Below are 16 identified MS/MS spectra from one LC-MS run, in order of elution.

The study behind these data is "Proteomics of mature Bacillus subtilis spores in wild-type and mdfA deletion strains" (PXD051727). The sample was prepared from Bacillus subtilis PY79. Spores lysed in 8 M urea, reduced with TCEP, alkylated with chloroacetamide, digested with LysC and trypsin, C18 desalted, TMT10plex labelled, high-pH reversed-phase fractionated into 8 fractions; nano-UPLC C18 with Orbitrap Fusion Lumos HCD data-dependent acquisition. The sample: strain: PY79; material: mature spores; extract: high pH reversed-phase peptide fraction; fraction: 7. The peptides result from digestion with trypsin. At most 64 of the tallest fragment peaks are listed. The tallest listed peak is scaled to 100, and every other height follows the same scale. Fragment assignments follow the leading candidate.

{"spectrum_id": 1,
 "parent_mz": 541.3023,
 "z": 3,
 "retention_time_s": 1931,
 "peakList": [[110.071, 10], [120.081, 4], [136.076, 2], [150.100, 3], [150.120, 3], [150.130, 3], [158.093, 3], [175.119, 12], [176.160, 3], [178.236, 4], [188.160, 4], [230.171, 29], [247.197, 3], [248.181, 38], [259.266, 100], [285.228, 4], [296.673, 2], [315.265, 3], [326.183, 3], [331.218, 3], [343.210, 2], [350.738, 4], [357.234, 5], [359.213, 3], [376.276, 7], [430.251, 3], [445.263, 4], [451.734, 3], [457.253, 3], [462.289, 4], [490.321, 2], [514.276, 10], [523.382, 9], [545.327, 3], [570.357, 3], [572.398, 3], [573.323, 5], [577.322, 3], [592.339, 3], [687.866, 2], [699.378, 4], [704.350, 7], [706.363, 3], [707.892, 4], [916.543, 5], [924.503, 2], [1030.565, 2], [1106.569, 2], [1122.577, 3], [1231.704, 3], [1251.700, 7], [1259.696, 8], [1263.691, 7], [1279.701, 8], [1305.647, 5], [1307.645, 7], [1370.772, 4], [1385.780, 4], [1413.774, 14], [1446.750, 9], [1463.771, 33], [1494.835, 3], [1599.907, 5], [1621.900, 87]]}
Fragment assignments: 120.081: imm F | 158.093: y1-NH3 | 175.119: y1 | 230.171: cleaved tag | 326.183: y3-NH3 | 331.218: a1 | 343.210: y3 | 350.738: y4^2 | 359.213: b1 | 430.251: b2 | 577.322: b3 | 706.363: b4 | 916.543: y6 | 1251.700: a7 | 1263.691: y9 | 1279.701: b7 | 1621.900: parent
Best hit: (+229.16)-EAFESEK(+229.16)PAR, fairly high
PTMs: a TMT 6/10/11-plex tag on the N-terminus and a TMT 6/10/11-plex tag on K7; Molecular formula: C66[13C]8H118N16[15N]2O22; Mass error: -1.6 ppm; Organism: Bacillus subtilis; Stretches of unproven order: S5-E6, P8-A9

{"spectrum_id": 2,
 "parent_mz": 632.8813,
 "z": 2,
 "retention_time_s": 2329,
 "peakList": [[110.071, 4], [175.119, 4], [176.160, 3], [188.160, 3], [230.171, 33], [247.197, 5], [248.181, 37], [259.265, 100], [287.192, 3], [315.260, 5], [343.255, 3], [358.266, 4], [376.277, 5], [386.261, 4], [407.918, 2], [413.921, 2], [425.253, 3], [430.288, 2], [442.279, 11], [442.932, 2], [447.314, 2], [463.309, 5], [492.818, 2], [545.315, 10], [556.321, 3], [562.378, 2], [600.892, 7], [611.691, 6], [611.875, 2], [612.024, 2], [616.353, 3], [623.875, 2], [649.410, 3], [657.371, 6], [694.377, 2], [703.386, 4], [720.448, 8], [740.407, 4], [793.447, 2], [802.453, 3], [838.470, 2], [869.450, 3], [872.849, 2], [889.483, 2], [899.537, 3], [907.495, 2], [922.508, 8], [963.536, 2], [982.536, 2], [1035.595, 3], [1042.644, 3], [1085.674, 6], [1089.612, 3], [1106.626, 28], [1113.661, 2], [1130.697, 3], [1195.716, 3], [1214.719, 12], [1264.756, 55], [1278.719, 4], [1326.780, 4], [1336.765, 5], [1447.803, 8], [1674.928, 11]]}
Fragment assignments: 230.171: cleaved tag | 315.260: a1 | 343.255: b1 | 358.266: y1-H2O | 376.277: y1 | 430.288: b2 | 463.309: y2 | 545.315: b3 | 562.378: y3 | 616.353: b4 | 623.875: parent-H2O^2 | 649.410: y4 | 703.386: b5 | 720.448: y5 | 802.453: b6 | 889.483: b7 | 922.508: y7 | 1264.756: parent
Best hit: (+229.16)-LSDASVSK(+229.16), fairly high
PTMs: a TMT 6/10/11-plex tag on the N-terminus and a TMT 6/10/11-plex tag on K8; Molecular formula: C49[13C]8H99N11[15N]2O18; Mass error: +3.2 ppm; Organism: Bacillus subtilis; Stretches of unproven order: none

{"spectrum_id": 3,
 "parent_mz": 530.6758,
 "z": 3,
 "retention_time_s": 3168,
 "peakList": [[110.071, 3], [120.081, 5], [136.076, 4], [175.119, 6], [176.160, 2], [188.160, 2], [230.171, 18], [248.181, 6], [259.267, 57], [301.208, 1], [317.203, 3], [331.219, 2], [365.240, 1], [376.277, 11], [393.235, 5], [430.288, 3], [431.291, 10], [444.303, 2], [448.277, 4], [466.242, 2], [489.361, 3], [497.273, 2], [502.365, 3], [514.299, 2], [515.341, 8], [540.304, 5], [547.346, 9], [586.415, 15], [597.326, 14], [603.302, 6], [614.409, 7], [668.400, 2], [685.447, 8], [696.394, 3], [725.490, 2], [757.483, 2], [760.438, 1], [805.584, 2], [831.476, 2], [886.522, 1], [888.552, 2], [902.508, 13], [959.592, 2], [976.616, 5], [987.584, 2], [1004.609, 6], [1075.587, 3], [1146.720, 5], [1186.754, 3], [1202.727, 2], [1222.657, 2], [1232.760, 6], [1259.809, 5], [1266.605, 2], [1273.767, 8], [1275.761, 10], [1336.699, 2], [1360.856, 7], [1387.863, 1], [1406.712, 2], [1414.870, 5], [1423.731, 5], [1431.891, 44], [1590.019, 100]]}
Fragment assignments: 136.076: imm Y | 230.171: cleaved tag | 331.219: b1 | 376.277: y1 | 444.303: b2 | 489.361: y2 | 515.341: b3 | 586.415: y3 | 614.409: b4 | 685.447: b5 | 725.490: y4-NH3 | 888.552: y5-NH3 | 959.592: y6-NH3 | 976.616: y6 | 987.584: b7-NH3 | 1004.609: b7 | 1146.720: y8 | 1259.809: y9 | 1590.019: parent
Best hit: (+229.16)-TIAVAYRPIK(+229.16), high
PTMs: a TMT 6/10/11-plex tag on the N-terminus and a TMT 6/10/11-plex tag on K10; Molecular formula: C69[13C]8H130N16[15N]2O17; Mass error: -0.9 ppm; Organism: Bacillus subtilis; Stretches of unproven order: Y6-R7

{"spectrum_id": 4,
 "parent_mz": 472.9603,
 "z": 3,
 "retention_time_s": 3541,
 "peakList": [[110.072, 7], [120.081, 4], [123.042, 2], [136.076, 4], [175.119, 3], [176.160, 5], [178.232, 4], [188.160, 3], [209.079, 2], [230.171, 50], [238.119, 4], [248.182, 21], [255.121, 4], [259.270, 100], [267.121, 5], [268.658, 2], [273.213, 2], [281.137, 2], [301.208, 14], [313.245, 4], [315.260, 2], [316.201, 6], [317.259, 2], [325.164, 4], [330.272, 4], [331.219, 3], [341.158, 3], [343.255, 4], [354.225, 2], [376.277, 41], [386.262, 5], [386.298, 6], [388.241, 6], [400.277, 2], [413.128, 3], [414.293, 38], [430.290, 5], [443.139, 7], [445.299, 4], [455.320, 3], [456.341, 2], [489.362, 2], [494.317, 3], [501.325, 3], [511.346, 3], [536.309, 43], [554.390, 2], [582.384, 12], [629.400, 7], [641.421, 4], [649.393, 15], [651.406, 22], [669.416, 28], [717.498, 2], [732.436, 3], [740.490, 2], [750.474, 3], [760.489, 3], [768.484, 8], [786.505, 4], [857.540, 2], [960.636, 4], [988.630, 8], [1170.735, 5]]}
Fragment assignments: 230.171: cleaved tag | 268.658: y2^2 | 273.213: a1 | 301.208: b1 | 376.277: y1 | 386.298: a2 | 414.293: b2 | 511.346: b3 | 536.309: y2 | 554.390: a4 | 582.384: b4 | 641.421: a5 | 649.393: y3 | 651.406: b5-H2O | 669.416: b5 | 740.490: a6 | 750.474: b6-H2O | 768.484: b6
Best hit: (+229.16)-AIPASVIC(+57.02)K(+229.16), high
PTMs: a TMT 6/10/11-plex tag on the N-terminus, carbamidomethylation on C8 and a TMT 6/10/11-plex tag on K9; Molecular formula: C58[13C]8H115N13[15N]2O16S; Mass error: +1.0 ppm; Organism: Bacillus subtilis; Stretches of unproven order: none

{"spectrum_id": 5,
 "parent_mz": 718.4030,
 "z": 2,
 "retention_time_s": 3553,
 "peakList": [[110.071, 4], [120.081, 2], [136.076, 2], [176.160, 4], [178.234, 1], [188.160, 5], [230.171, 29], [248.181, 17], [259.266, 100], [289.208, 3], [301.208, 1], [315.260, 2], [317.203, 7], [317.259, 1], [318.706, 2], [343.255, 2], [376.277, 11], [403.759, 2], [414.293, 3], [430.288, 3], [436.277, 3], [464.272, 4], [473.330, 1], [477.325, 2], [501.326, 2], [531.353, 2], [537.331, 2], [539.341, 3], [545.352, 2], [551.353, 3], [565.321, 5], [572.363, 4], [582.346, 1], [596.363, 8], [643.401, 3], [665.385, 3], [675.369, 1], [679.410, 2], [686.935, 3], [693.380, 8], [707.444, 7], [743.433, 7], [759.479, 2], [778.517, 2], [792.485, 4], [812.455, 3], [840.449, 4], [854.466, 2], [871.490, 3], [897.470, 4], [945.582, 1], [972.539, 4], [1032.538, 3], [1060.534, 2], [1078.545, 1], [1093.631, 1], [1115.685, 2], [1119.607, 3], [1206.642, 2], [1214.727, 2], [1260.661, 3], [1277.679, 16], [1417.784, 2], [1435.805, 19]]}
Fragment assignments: 120.081: imm F | 136.076: imm Y | 230.171: cleaved tag | 289.208: a1 | 317.203: b1 | 376.277: y1 | 436.277: a2 | 464.272: b2 | 537.331: a3 | 539.341: y2 | 565.321: b3 | 596.363: y3 | 665.385: a4 | 675.369: b4-H2O | 693.380: b4 | 743.433: y4 | 812.455: a5 | 840.449: b5 | 854.466: y5-NH3 | 871.490: y5 | 897.470: b6 | 972.539: y6 | 1032.538: a7 | 1060.534: b7 | 1119.607: y7 | 1435.805: parent
Best hit: (+229.16)-SFTQFGYK(+229.16), high
PTMs: a TMT 6/10/11-plex tag on the N-terminus and a TMT 6/10/11-plex tag on K8; Molecular formula: C63[13C]8H104N12[15N]2O17; Mass error: +0.1 ppm; Organism: Bacillus subtilis; Stretches of unproven order: none

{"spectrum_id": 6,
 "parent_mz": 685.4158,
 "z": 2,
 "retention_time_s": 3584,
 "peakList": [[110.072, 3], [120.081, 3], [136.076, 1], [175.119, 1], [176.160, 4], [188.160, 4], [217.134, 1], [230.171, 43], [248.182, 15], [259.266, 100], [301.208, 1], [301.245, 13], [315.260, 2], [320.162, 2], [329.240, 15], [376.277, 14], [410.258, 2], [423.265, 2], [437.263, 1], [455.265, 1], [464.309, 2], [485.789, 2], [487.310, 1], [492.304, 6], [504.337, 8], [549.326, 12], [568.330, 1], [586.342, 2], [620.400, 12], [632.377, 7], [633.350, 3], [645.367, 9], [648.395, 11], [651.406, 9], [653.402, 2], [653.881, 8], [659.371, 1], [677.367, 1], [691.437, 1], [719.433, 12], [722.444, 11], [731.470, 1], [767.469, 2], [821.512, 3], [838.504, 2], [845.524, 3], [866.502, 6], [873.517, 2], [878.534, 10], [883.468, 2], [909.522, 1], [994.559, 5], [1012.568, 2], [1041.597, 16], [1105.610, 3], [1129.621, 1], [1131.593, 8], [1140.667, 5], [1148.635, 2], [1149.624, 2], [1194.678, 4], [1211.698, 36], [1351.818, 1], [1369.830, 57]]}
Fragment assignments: 120.081: imm F | 136.076: imm Y | 230.171: cleaved tag | 301.245: a1 | 320.162: internal YGV | 329.240: b1 | 376.277: y1 | 464.309: a2 | 487.310: y2-NH3 | 492.304: b2 | 504.337: y2 | 549.326: b3 | 620.400: a4 | 648.395: b4 | 651.406: y3 | 691.437: a5 | 719.433: b5 | 722.444: y4 | 821.512: y5 | 838.504: a6 | 866.502: b6 | 878.534: y6 | 994.559: b7 | 1041.597: y7 | 1369.830: parent
Best hit: (+229.16)-VYGVAFQK(+229.16), high
PTMs: a TMT 6/10/11-plex tag on the N-terminus and a TMT 6/10/11-plex tag on K8; Molecular formula: C60[13C]8H106N12[15N]2O15; Mass error: -0.1 ppm; Organism: Bacillus subtilis; Stretches of unproven order: none

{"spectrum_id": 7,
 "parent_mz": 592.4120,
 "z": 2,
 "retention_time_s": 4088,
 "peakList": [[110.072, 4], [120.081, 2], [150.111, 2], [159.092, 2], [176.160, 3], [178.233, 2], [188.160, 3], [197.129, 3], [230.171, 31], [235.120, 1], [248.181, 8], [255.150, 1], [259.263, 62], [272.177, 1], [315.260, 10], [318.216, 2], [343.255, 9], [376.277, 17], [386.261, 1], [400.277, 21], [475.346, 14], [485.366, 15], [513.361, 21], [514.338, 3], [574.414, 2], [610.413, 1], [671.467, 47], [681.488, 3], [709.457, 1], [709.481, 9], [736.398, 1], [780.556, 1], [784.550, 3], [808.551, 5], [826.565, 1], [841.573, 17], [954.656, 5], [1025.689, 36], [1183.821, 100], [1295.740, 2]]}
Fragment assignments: 197.129: internal PV | 230.171: cleaved tag | 315.260: a1 | 343.255: b1 | 376.277: y1 | 400.277: b2 | 475.346: y2 | 485.366: a3 | 513.361: b3 | 574.414: y3 | 610.413: b4 | 671.467: y4 | 681.488: a5 | 709.481: b5 | 780.556: a6 | 784.550: y5 | 808.551: b6 | 841.573: y6 | 1183.821: parent
Best hit: (+229.16)-IGLPVVK(+229.16), high
PTMs: a TMT 6/10/11-plex tag on the N-terminus and a TMT 6/10/11-plex tag on K7; Molecular formula: C51[13C]8H104N10[15N]2O12; Mass error: -1.0 ppm; Organism: Bacillus subtilis; Stretches of unproven order: none

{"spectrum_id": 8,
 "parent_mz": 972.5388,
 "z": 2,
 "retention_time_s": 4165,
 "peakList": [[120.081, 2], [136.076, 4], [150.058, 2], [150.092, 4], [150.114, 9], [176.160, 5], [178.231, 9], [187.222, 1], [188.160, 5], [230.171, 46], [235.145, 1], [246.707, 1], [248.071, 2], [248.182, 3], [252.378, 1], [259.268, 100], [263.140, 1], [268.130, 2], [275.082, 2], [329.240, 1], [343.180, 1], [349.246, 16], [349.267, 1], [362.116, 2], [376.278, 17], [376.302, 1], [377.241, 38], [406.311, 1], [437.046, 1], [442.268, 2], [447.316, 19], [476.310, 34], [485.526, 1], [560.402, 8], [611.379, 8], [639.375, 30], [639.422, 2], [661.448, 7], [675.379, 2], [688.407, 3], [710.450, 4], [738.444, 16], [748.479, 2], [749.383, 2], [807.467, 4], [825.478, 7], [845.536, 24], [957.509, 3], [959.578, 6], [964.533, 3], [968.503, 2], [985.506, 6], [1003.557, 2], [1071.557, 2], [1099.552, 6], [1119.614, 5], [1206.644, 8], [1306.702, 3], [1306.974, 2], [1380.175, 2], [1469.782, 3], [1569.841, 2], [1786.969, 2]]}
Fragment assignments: 120.081: imm F | 136.076: imm Y | 230.171: cleaved tag | 235.145: internal VY-CO | 248.071: internal SC(+57.02) | 263.140: internal VY | 275.082: internal C(+57.02)N | 349.246: a1 | 362.116: internal SC(+57.02)N | 376.278: y1 | 377.241: b1 | 447.316: y2 | 476.310: b2 | 560.402: y3 | 611.379: a3 | 639.375: b3 | 661.448: y4 | 710.450: a4 | 738.444: b4 | 748.479: y5 | 807.467: b5-H2O | 825.478: b5 | 845.536: y6 | 957.509: a6 | 959.578: y7 | 985.506: b6 | 1071.557: a7 | 1099.552: b7 | 1119.614: y8 | 1206.644: y9
Best hit: (+229.16)-FVYVSC(+57.02)NPSTLAK(+229.16), high
PTMs: a TMT 6/10/11-plex tag on the N-terminus, carbamidomethylation on C6 and a TMT 6/10/11-plex tag on K13; Molecular formula: C83[13C]8H144N18[15N]2O24S; Mass error: +2.0 ppm; Organism: Bacillus subtilis; Stretches of unproven order: none

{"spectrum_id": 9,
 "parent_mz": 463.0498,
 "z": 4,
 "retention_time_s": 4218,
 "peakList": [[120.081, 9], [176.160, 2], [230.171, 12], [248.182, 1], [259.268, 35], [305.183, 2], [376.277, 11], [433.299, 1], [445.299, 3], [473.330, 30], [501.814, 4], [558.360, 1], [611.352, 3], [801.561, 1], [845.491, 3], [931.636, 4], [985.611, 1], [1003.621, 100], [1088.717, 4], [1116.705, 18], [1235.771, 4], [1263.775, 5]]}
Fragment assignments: 120.081: imm F | 230.171: cleaved tag | 376.277: y1 | 473.330: y2 | 801.561: b3 | 985.611: b5-H2O | 1003.621: b5 | 1088.717: a6 | 1116.705: b6 | 1263.775: b7
Best hit: (+229.16)-K(+229.16)ITSDIFIPK(+229.16), high
PTMs: a TMT 6/10/11-plex tag on the N-terminus, a TMT 6/10/11-plex tag on K1 and a TMT 6/10/11-plex tag on K10; Molecular formula: C79[13C]12H152N15[15N]3O21; Mass error: +0.4 ppm; Organism: Bacillus subtilis; Stretches of unproven order: K1-T3, S4-D5

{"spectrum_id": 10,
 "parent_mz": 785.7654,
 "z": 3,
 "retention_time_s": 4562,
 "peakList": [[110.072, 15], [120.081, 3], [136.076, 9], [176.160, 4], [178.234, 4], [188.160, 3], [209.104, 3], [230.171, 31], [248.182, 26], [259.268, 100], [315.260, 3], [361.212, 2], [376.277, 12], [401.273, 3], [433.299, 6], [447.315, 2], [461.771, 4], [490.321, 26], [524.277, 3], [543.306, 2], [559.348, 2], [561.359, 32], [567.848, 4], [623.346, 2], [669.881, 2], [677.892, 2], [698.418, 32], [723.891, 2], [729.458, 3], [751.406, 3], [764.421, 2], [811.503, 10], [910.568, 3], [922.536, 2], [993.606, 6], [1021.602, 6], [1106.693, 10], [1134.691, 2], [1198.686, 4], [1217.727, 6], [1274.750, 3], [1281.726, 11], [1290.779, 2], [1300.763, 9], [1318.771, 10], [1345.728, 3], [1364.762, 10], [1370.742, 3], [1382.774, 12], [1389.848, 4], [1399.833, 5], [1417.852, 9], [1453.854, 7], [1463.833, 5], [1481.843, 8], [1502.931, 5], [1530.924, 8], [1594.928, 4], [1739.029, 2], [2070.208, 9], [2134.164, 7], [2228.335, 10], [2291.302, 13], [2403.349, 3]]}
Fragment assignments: 120.081: imm F | 136.076: imm Y | 230.171: cleaved tag | 361.212: b1 | 376.277: y1 | 433.299: y2 | 524.277: b2 | 623.346: b3 | 751.406: b4
Best hit: (+229.16)-MYVQLYM(+15.99)DK(+229.16)FEGK(+229.16), fairly high
PTMs: a TMT 6/10/11-plex tag on the N-terminus, oxidation on M7, a TMT 6/10/11-plex tag on K9 and a TMT 6/10/11-plex tag on K13; Molecular formula: C100[13C]12H174N19[15N]3O28S2; Mass error: +5.1 ppm; Organism: Bacillus subtilis; Stretches of unproven order: L5-E11

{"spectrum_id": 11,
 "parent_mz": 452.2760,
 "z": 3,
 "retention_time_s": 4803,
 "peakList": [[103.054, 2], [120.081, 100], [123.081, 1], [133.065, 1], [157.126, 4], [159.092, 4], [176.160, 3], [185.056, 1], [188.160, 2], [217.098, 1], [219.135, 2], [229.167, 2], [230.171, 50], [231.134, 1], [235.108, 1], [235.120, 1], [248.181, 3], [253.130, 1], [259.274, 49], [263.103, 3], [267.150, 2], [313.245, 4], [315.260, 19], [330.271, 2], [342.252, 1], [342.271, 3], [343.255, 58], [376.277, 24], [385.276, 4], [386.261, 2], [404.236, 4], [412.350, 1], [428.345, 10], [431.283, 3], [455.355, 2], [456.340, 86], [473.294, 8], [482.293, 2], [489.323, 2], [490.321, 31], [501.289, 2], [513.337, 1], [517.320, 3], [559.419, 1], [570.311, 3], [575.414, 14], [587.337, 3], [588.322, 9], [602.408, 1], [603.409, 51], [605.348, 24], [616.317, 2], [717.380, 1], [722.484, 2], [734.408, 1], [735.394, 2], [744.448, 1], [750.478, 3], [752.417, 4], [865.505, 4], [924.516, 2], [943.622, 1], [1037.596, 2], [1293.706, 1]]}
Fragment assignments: 120.081: imm F | 230.171: cleaved tag | 235.108: internal FD-CO | 263.103: internal FD | 315.260: a1 | 343.255: b1 | 376.277: y1 | 428.345: a2 | 456.340: b2 | 473.294: y2-NH3 | 490.321: y2 | 575.414: a3 | 587.337: y3-H2O | 588.322: y3-NH3 | 603.409: b3 | 605.348: y3 | 722.484: a4 | 734.408: y4-H2O | 735.394: y4-NH3 | 750.478: b4 | 752.417: y4 | 865.505: b5
Best hit: (+229.16)-IIFFDNK(+229.16), high
PTMs: a TMT 6/10/11-plex tag on the N-terminus and a TMT 6/10/11-plex tag on K7; Molecular formula: C60[13C]8H105N11[15N]2O15; Mass error: -0.0 ppm; Organism: Bacillus subtilis; Stretches of unproven order: none

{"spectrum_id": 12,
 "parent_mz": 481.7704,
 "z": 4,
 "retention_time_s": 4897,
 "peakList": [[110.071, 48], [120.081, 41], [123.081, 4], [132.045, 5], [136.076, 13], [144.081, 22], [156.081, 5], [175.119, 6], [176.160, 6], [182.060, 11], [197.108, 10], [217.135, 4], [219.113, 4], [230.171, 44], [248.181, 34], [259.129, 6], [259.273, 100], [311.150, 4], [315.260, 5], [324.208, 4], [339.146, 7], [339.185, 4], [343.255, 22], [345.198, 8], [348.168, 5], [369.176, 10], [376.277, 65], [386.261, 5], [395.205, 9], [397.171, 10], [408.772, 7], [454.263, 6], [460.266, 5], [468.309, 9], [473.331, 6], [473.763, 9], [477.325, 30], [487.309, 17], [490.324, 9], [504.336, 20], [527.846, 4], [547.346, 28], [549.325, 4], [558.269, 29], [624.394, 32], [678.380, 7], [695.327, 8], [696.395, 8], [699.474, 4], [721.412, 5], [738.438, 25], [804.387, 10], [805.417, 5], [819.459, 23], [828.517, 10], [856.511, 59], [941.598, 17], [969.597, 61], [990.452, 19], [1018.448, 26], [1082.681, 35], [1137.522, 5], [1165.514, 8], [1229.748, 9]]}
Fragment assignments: 110.071: imm H | 120.081: imm F | 136.076: imm Y | 175.119: y1 | 230.171: cleaved tag | 348.168: y5^2 | 395.205: y3 | 558.269: y4 | 695.327: y5 | 828.517: a5 | 856.511: b5 | 941.598: a6 | 969.597: b6 | 1082.681: b7 | 1229.748: b8
Best hit: (+229.16)-RIVEELLFHYGYR, high
PTMs: a TMT 6/10/11-plex tag on the N-terminus; Molecular formula: C88[13C]4H139N22[15N]O22; Mass error: -2.3 ppm; Organism: Bacillus subtilis; Stretches of unproven order: R1-E5, G11-Y12

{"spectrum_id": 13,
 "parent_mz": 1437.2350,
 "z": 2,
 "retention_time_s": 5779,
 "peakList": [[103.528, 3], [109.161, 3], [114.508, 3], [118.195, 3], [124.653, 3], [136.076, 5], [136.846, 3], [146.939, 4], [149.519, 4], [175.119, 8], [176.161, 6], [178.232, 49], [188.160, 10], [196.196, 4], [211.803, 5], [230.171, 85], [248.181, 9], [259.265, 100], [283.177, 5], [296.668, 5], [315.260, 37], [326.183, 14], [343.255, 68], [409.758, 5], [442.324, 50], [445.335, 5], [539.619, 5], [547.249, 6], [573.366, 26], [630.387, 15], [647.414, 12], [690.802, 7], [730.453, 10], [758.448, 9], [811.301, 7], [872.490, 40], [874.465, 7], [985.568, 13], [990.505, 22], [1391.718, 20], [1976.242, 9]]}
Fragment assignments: 136.076: imm Y | 175.119: y1 | 230.171: cleaved tag | 315.260: a1 | 326.183: y3-NH3 | 343.255: b1 | 442.324: b2 | 573.366: b3 | 630.387: b4 | 730.453: a5 | 758.448: b5 | 872.490: b6 | 985.568: b7 | 990.505: y10
Best hit: (+229.16)-IVMGQNLYGYDWTLPYTAGGTPAR, fairly high
PTMs: a TMT 6/10/11-plex tag on the N-terminus; Molecular formula: C129[13C]4H198N31[15N]O37S; Mass error: +4.6 ppm; Stretches of unproven order: Y8-L14, P15-A23

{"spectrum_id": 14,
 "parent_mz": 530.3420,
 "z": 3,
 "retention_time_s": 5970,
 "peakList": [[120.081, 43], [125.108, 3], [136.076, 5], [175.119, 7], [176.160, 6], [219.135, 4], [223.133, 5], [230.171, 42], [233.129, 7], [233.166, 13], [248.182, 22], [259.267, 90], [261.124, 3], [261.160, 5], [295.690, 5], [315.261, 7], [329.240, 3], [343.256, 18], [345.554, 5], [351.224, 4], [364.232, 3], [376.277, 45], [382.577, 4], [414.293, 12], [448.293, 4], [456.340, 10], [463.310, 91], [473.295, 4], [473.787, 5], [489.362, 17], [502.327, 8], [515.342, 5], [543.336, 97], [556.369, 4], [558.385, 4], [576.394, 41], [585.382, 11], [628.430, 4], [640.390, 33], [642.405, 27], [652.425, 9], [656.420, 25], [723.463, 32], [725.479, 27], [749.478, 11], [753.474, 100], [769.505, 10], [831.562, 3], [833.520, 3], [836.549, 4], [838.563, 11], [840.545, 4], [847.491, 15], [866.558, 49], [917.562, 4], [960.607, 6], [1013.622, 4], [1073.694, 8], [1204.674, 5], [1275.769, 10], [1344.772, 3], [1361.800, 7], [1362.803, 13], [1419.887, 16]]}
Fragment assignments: 120.081: imm F | 230.171: cleaved tag | 233.166: internal LF-CO | 261.160: internal LF | 315.261: a1 | 343.256: b1 | 376.277: y1 | 414.293: b2 | 463.310: y2 | 515.342: a3 | 543.336: b3 | 558.385: y3-H2O | 576.394: y3 | 640.390: b4 | 723.463: y4 | 725.479: a5 | 753.474: b5 | 836.549: y5 | 838.563: a6 | 866.558: b6 | 1013.622: b7
Best hit: (+229.16)-LAEPLLFLSK(+229.16), high
PTMs: a TMT 6/10/11-plex tag on the N-terminus and a TMT 6/10/11-plex tag on K10; Molecular formula: C71[13C]8H131N13[15N]2O18; Mass error: +2.3 ppm; Organism: Bacillus subtilis; Stretches of unproven order: none
Apparently also in the isolation window: (+229.16)-VVDLLAPYIK(+229.16), charge 3, m/z 530.34; its peaks: 489.362: y2 | 652.425: y3 | 656.420: b4 | 749.478: y4 | 769.505: b5 | 840.545: b6

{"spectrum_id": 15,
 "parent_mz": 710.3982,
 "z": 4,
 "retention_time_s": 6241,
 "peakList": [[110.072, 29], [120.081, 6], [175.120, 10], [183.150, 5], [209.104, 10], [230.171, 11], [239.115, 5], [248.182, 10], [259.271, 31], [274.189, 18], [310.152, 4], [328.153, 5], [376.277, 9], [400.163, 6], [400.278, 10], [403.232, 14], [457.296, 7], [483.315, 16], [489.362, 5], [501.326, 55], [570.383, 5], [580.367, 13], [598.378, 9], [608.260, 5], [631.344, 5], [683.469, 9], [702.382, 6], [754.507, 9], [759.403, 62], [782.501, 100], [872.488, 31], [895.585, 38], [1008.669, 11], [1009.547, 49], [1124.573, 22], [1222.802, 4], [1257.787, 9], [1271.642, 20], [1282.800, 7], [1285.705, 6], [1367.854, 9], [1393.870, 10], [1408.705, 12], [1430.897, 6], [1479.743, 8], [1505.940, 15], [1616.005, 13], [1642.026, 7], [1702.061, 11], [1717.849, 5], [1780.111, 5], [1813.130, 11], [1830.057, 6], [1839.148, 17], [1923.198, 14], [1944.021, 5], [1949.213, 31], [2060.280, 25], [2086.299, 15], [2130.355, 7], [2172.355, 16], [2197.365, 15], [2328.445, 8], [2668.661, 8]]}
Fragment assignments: 110.072: imm H | 120.081: imm F | 175.120: y1 | 209.104: internal HA | 230.171: cleaved tag | 239.115: internal TH | 274.189: y2 | 310.152: internal THA | 400.163: internal HFD | 400.278: b2 | 403.232: y3 | 483.315: b3-H2O | 501.326: b3 | 570.383: a4 | 580.367: b4-H2O | 598.378: b4 | 631.344: y5 | 702.382: y6 | 754.507: a6 | 759.403: y7 | 782.501: b6 | 872.488: y8 | 895.585: b7 | 1008.669: b8 | 1009.547: y9 | 1124.573: y10 | 1222.802: b10 | 1271.642: y11 | 1408.705: y12 | 1430.897: b12 | 1479.743: y13 | 1717.849: y15 | 1830.057: b15 | 1944.021: y17
Best hit: (+229.16)-GLTPLAILLTHAHFDHIGALDEVR, high
PTMs: a TMT 6/10/11-plex tag on the N-terminus; Molecular formula: C127[13C]4H209N34[15N]O35; Mass error: -4.2 ppm; Organism: Bacillus subtilis; Stretches of unproven order: G1-L2, L5-A6, L20-D21

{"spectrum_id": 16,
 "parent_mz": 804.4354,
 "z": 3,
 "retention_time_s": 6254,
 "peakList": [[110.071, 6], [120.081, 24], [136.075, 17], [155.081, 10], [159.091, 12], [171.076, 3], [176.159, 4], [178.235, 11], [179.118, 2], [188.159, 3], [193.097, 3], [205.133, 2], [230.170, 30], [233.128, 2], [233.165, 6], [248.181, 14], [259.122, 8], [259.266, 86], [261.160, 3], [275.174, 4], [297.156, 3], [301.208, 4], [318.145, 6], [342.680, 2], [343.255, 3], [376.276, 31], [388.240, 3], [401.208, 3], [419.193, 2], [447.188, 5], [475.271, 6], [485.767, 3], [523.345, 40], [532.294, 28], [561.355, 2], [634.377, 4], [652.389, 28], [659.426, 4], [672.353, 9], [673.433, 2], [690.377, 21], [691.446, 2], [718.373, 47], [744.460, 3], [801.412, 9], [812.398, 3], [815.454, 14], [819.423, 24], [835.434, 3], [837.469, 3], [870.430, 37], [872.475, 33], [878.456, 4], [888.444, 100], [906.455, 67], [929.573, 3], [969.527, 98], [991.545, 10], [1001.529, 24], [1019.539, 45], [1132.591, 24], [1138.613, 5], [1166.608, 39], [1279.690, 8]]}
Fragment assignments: 120.081: imm F | 136.075: imm Y | 155.081: internal PG | 159.091: imm W | 230.170: cleaved tag | 233.165: internal IF-CO | 261.160: internal IF | 301.208: b1 | 318.145: internal YPG | 376.276: y1 | 388.240: b2 | 447.188: internal PGYE | 475.271: b3 | 523.345: y2 | 532.294: b4 | 634.377: y3-H2O | 652.389: y3 | 690.377: a5 | 718.373: b5 | 801.412: b6-H2O | 815.454: y4 | 819.423: b6 | 872.475: y5 | 878.456: a7 | 888.444: b7-H2O | 906.455: b7 | 969.527: y6 | 991.545: a8 | 1001.529: b8-H2O | 1019.539: b8 | 1132.591: y7 | 1138.613: a9 | 1166.608: b9 | 1279.690: b10
Best hit: (+229.16)-ASSGWTSIFIYPGYEFK(+229.16), fairly high
PTMs: a TMT 6/10/11-plex tag on the N-terminus and a TMT 6/10/11-plex tag on K17; Molecular formula: C111[13C]8H169N21[15N]2O30; Mass error: +9.5 ppm; Organism: Bacillus subtilis; Stretches of unproven order: none